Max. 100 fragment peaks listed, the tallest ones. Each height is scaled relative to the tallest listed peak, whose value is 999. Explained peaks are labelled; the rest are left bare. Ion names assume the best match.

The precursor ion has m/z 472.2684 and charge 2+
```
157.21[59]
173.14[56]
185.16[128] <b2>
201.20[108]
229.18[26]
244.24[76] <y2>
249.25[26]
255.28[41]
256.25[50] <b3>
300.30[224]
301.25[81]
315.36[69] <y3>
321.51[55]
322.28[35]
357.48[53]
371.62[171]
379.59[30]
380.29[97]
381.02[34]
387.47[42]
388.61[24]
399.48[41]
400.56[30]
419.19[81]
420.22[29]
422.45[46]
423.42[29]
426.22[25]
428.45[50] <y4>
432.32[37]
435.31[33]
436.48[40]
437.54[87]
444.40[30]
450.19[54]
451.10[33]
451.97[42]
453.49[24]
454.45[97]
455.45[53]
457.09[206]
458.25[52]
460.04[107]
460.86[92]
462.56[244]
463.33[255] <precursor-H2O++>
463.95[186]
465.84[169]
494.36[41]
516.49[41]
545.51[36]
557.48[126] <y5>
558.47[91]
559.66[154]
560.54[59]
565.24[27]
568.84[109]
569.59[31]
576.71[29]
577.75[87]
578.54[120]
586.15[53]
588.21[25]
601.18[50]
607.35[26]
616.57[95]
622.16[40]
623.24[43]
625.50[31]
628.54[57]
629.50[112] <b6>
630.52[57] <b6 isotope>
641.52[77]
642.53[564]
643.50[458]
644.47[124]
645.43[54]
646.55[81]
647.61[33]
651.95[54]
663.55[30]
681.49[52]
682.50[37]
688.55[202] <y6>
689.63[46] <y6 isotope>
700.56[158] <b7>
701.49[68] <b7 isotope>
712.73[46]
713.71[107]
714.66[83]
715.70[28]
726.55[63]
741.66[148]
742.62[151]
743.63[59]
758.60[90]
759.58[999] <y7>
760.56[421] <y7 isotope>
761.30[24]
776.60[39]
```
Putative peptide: ALAMELAPK 0.99
PTMs: none; Formula: C42H74N10O12S; Mass error: +1.5 ppm; Bonds covered: 6 of 8; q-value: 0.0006; Measured neutral mass: 942.522 Da

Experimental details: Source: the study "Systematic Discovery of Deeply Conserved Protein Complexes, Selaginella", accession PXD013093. Sample origin: Selaginella moellendorffii. Sample details: run type: fraction series; material: green tissue; extract: native protein extract, size exclusion chromatography; fraction: SEC fraction 23. The protein sample was treated with trypsin for digestion. Acquisition instrument: Orbitrap Fusion Lumos. Fragment masses are of low resolution, good to about 0.5 m/z.